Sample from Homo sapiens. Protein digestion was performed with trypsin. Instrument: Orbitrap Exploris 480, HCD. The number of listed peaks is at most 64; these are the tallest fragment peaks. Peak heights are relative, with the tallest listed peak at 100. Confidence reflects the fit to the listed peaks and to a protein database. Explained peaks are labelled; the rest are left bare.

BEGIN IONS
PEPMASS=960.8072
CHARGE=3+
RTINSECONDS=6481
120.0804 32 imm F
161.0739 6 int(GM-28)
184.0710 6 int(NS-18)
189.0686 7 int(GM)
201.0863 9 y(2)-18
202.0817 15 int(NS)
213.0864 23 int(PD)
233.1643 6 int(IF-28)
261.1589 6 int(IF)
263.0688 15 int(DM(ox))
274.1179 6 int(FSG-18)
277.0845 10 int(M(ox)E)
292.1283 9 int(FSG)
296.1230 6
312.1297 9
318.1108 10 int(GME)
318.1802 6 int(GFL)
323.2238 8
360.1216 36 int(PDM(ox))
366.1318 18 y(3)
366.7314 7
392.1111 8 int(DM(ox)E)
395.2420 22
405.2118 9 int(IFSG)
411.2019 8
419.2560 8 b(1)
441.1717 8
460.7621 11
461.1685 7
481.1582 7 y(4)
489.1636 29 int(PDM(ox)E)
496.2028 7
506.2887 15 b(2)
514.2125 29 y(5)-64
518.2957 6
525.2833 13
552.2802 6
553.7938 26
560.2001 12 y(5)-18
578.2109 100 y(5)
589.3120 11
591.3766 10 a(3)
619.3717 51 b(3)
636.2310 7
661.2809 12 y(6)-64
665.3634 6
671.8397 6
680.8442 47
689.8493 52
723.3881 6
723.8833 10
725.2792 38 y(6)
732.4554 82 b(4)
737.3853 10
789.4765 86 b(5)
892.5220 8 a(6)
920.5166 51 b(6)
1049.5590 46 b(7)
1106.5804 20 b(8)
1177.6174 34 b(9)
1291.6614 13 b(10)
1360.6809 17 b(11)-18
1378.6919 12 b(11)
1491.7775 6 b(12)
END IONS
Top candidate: (tmtpro)-NSLLGMEGANSIFSGFLLFPDM(ox)EA - 99%
Modified residues: a TMTpro tag on the N-terminus and oxidation on M22
Formula: C123[13C]7H199N27[15N]2O40S2
Monoisotopic mass: 2879.4046 Da
Matched intensity: 76%
Backbone bonds with an ion: 16 of 23
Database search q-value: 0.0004
Protein: Complement C1q subcomponent subunit B (C1QB, P02746)
Residues: 230-253
Organism: Homo sapiens
Measured neutral mass: 2879.400 Da
Order not fixed by the main ion series: F13-L18, M22-A24